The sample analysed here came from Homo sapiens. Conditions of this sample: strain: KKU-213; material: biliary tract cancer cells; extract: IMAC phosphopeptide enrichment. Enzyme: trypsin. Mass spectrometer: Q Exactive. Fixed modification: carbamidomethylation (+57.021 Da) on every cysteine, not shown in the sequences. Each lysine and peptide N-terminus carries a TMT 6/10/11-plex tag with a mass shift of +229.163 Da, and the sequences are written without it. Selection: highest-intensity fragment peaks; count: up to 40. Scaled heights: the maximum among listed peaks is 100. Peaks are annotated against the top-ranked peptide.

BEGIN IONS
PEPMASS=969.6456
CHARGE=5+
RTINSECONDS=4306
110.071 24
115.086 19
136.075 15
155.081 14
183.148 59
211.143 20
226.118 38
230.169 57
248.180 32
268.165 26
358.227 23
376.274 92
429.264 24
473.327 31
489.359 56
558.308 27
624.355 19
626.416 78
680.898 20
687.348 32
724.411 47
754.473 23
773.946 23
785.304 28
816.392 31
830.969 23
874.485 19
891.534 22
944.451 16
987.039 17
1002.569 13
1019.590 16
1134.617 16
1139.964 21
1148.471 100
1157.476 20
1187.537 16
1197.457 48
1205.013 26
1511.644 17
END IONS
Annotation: 376.274 = y1 +K, 489.359 = y2 +L, 626.416 = y3 +H, 754.473 = y4 +Q, 891.534 = y5 +H, 1019.590 = y6 +Q, 1134.617 = y7 +D, 624.355 = y8++ +L, 680.898 = y9++ +L, 724.411 = y10++ +S, 773.946 = y11++ +V, 830.969 = y12++ +N, 874.485 = y13++ +S, 987.039 = y15++ +PQ, 358.227 = b2 +GA, 429.264 = b3 +A, 558.308 = b4 +E, 687.348 = b5 +E, 816.392 = b6 +E, 944.451 = b7 +Q, 1187.537 = b9 +QD, 1002.569 = y6-NH3, 1197.457 = b20-H3PO4++, 155.081 = GP internal, 183.148 = IP-CO internal, 211.143 = IP internal, 226.118 = PQ internal, 268.165 = PLG internal, 110.071 = Imm-H, 230.169 = cleaved tag
Proposed peptide: GAAEEEQQDS(+79.97)GS(+79.97)EPRGDEDDIPLGPQSNVSLLDQHQHLK, 0.95
Cleavages seen: 21 of 38
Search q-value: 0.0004
Protein: Probable ATP-dependent RNA helicase DDX41 (DDX41, Q9UJV9)
Position in protein: 57-95
Measured neutral mass: 4843.192 Da
Residues whose order the peaks leave open: G1-A2, Q8-D9, S10-G24, P25-Q26